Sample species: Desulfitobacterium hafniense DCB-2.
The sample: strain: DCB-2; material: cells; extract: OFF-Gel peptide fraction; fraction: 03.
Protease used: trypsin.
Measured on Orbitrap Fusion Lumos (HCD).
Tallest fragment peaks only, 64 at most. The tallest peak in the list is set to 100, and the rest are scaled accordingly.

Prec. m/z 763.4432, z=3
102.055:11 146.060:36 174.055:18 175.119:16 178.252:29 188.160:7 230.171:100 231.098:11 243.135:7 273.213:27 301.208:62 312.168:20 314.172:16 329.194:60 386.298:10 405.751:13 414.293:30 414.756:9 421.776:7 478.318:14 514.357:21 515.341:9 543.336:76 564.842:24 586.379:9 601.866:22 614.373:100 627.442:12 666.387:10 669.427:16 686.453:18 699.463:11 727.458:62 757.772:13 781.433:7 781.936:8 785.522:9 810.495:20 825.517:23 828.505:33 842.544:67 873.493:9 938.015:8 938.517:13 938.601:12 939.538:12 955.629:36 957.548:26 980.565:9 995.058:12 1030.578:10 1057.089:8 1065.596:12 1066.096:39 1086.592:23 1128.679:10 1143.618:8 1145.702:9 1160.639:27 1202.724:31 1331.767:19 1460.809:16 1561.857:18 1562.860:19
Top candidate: (tmt)-AIEALTEEGW(kyn)LGVK(tmt)PGR, probability 0.90
Modifications: a TMT 6/10/11-plex tag on the N-terminus, oxidation to kynurenine on W10 and a TMT 6/10/11-plex tag on K14
Molecular formula: C97[13C]8H172N24[15N]2O30
Explained intensity: 85%
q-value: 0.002
Protein match: Uncharacterized protein (Dhaf_2990, B8FYU0)
Location: 48-64
Species: Desulfitobacterium hafniense
Order taken from the database: P15-G16
Ion assignments: 102.055 is Imm-E | 175.119 is y1 | 230.171 is tag ion | 231.098 is internal TE | 243.135 is internal IE | 273.213 is a1 | 301.208 is b1 | 312.168 is y3-NH3 | 314.172 is internal IEA | 329.194 is y3 | 386.298 is a2 | 414.293 is b2 | 421.776 is y6++ | 478.318 is y7++ | 514.357 is internal GVK(tmt) | 515.341 is a3 | 543.336 is b3 | 564.842 is y8-NH3++ | 586.379 is a4 | 601.866 is y9++ | 614.373 is b4 | 627.442 is internal LGVK(tmt) | 666.387 is y10++ | 669.427 is y4-NH3 | 686.453 is y4 | 699.463 is a5 | 727.458 is b5 | 757.772 is parent-NH3+++ | 781.433 is y12++ | 781.936 is y12++ M+1 | 785.522 is y5 | 810.495 is b6-H2O | 825.517 is y6-NH3 | 828.505 is b6 | 842.544 is y6 | 873.493 is y14++ | 938.015 is y15++ | 938.517 is y15++ M+1 | 938.601 is y7-NH3 | 939.538 is b7-H2O | 955.629 is y7 | 957.548 is b7 | 980.565 is b14++ | 1086.592 is b8 | 1128.679 is y8-NH3 | 1143.618 is b9 | 1145.702 is y8 | 1202.724 is y9 | 1331.767 is y10 | 1460.809 is y11 | 1561.857 is y12 | 1562.860 is y12 M+1